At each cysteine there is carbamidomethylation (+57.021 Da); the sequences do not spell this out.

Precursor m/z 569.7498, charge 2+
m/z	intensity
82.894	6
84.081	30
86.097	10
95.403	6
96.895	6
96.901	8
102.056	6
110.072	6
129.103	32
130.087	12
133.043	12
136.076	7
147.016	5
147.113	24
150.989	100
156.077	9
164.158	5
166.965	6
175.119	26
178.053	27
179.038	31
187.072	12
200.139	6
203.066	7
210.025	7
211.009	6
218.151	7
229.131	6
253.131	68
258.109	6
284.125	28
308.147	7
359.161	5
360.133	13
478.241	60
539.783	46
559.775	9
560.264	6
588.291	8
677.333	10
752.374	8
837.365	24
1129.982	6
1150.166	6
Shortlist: {"DSVCAQPQPH": "99%"}
Monoisotopic mass: 1137.4873 Da
Explained intensity: 32%
Backbone bonds with an ion: 6 of 9
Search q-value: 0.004
Measured neutral mass: 1137.485 Da
Marked peaks: [(253.13, "y2"), (478.24, "y4"), (284.13, "b3-H2O"), (837.37, "y7"), (360.13, "internal CAQ"), (133.04, "imm C(cam)"), (677.33, "y6"), (156.08, "y1"), (203.07, "b2"), (110.07, "imm H")]

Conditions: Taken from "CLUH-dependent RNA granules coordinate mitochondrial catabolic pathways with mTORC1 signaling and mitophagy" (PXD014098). The sample derives from Mus musculus. The sample: material: primary hepatocytes; genotype: liver-specific Cluh knockout. Digestion enzyme: trypsin. Data were collected with HCD fragmentation on Q Exactive.